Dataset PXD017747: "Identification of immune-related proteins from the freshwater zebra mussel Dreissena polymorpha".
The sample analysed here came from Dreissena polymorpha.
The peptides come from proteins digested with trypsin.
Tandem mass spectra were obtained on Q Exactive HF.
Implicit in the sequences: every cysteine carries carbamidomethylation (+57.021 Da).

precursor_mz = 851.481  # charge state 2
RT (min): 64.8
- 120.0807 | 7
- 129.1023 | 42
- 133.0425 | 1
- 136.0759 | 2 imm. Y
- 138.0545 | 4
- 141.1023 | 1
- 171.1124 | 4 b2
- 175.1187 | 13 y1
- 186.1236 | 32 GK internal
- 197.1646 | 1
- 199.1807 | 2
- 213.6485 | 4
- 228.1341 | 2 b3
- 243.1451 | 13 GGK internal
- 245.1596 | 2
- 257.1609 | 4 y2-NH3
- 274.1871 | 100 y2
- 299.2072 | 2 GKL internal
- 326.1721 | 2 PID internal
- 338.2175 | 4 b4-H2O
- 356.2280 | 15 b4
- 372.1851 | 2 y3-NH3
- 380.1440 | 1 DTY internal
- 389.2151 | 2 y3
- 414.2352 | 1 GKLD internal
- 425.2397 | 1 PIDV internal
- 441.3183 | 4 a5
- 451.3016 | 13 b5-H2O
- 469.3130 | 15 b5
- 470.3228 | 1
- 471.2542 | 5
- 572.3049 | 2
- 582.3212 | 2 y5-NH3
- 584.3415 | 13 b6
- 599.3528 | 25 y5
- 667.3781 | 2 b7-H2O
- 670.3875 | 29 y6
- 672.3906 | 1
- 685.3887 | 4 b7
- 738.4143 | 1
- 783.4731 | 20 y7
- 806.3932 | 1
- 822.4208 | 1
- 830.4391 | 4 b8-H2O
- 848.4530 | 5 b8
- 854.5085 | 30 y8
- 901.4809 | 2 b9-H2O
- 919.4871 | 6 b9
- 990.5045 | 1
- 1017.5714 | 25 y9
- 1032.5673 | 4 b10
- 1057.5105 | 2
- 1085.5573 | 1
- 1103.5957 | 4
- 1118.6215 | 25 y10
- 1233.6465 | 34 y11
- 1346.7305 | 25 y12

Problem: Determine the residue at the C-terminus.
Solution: That is arginine (R).

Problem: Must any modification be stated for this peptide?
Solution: None.

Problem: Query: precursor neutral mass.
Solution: Multiplying (m/z − 1.00728) by 2 gives a neutral mass of 1700.947 Da.

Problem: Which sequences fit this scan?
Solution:
  LGGKLDTYAIAPIDVR (very strong, 99%)